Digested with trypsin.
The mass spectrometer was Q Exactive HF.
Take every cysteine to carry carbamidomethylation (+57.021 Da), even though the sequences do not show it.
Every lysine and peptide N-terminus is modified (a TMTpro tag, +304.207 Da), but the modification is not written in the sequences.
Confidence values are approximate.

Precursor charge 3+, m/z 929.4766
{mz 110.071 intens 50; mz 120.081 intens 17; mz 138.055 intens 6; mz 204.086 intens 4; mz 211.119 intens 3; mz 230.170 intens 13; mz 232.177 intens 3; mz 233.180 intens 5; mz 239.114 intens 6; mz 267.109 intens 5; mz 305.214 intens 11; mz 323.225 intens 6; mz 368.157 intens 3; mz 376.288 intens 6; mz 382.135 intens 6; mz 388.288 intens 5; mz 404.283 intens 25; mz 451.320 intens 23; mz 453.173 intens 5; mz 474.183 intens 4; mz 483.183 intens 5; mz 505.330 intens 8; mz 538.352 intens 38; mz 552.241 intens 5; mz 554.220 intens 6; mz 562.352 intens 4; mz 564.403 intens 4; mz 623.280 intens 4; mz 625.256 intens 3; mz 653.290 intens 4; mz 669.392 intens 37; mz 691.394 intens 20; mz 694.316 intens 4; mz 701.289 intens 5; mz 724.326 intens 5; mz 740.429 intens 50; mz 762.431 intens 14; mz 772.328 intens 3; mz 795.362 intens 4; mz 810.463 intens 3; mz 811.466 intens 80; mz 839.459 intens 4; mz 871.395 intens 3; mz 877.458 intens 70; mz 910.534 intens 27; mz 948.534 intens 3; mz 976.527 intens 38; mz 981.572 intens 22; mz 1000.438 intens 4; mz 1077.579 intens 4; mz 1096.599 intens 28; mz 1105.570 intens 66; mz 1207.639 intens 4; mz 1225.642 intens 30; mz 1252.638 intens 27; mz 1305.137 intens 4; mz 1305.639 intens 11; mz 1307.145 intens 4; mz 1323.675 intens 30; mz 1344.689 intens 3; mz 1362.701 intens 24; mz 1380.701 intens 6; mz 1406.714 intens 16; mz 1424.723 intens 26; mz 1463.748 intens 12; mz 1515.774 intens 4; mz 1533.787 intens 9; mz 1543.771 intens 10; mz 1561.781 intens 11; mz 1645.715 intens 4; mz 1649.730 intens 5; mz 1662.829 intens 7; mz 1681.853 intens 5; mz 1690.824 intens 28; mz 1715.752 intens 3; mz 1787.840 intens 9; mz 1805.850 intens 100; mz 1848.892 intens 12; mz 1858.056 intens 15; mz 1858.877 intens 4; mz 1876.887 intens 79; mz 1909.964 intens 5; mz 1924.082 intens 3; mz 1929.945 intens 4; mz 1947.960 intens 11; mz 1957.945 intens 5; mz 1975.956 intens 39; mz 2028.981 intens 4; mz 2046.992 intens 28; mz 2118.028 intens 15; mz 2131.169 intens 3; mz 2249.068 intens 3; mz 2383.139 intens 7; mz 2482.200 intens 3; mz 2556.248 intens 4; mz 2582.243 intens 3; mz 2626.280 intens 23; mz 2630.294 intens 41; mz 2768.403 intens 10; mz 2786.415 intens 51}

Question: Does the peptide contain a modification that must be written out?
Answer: Modifications to report: none.

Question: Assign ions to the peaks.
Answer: 110.071 = immonium H; 120.081 = immonium F; 211.119 = int TH-CO; 239.114 = int TH; 267.109 = int HE; 305.214 = cleaved tag; 368.157 = int THE; 376.288 = a1; 382.135 = int HED; 404.283 = b1; 451.320 = y1; 453.173 = int HEDA; 483.183 = int THED; 505.330 = b2; 538.352 = y2; 562.352 = b3; 669.392 = y3; 691.394 = b4; 740.429 = y4; 762.431 = b5; 811.466 = y5; 877.458 = b6; 910.534 = y6; 948.534 = a7; 976.527 = b7; 981.572 = y7; 1077.579 = a8; 1096.599 = y8; 1105.570 = b8; 1207.639 = y9-H2O; 1225.642 = y9; 1252.638 = b9; 1323.675 = b10; 1344.689 = y10-H2O; 1362.701 = y10; 1406.714 = b11-H2O; 1424.723 = b11; 1463.748 = y11; 1533.787 = a12; 1543.771 = b12-H2O; 1561.781 = b12; 1662.829 = a13; 1681.853 = y13; 1690.824 = b13; 1787.840 = b14-H2O; 1805.850 = b14; 1848.892 = a15; 1858.877 = b15-H2O; 1876.887 = b15; 1909.964 = y15; 1947.960 = a16; 1957.945 = b16-H2O; 1975.956 = b16; 2028.981 = b17-H2O; 2046.992 = b17; 2118.028 = b18; 2249.068 = b19; 2383.139 = y20; 2786.415 = prec

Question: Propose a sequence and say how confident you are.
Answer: VTGEADVEFATHEDAVAAMSK
How sure: 0.99

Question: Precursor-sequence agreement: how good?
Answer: The computed m/z is 929.4769; the error is therefore -0.4 ppm.

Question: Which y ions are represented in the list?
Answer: y1, y2, y3, y4, y5, y6, y7, y8, y9, y10, y11, y13, y15 and y20.

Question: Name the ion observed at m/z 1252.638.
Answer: The peak at m/z 1252.638 comes from b9, that is, the first 9 residues (VTGEADVEF), charge 1+.